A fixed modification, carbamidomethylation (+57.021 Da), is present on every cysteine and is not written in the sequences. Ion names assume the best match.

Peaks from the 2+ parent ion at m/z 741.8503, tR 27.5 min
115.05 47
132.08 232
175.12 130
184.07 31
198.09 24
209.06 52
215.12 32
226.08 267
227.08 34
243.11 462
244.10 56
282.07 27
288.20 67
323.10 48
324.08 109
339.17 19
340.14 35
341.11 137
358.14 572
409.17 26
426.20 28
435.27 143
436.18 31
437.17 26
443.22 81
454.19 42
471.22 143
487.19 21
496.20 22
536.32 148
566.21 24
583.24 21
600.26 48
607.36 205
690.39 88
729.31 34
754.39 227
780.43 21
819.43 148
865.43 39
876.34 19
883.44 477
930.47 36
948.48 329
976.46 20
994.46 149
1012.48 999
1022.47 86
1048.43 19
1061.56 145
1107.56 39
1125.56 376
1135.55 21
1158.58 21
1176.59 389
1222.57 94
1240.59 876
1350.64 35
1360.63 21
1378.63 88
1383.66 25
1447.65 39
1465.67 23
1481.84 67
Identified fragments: 1012.48 y(8) | 1240.59 y(10) | 358.14 b(3) | 883.44 y(7) | 243.11 b(2) | 1176.59 y(10)-CH4SO | 1125.56 y(9) | 948.48 y(8)-CH4SO | 226.08 b(2)-NH3 | 754.39 y(6) | 607.36 y(5) | 994.46 y(8)-H2O | 819.43 y(7)-CH4SO | 536.32 y(4) | 1061.56 y(9)-CH4SO | 435.27 y(3) | 471.22 b(4) | 341.11 b(3)-NH3 | 175.12 y(1) | 1222.57 y(10)-H2O | 690.39 y(6)-CH4SO | 288.20 y(2) | 600.26 b(5) | 454.19 b(4)-NH3 | 1107.56 y(9)-H2O | 865.43 y(7)-H2O | 1350.64 y(11)-H2O | 729.31 b(6) | 1048.43 b(9) | 876.34 b(7)
Sequences that fit:
#1 NQDIEEM(ox)ATFIR | 99%
Modified residues: oxidation on M7
Elemental formula: C62H99N17O23S
Monoisotopic mass: 1481.6820 Da
Precursor error: +2.7 ppm
Share of listed intensity explained: 82%
Cleavages seen: 10 of 11
From protein: Cysteine proteinase inhibitor 5-like (E5676_scaffold48614G00010, A0A5A7UB42)
Residues: 48-59
Precursor neutral mass: 1481.686 Da
Order not fixed by the main ion series: N1-Q2

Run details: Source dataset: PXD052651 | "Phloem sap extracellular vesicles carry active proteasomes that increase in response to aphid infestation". In terms of species, the sample is from Cucumis melo var. momordica. Sample conditions: material: phloem sap extracellular vesicles. Enzyme: trypsin. Instrument for these spectra: TripleTOF 5600.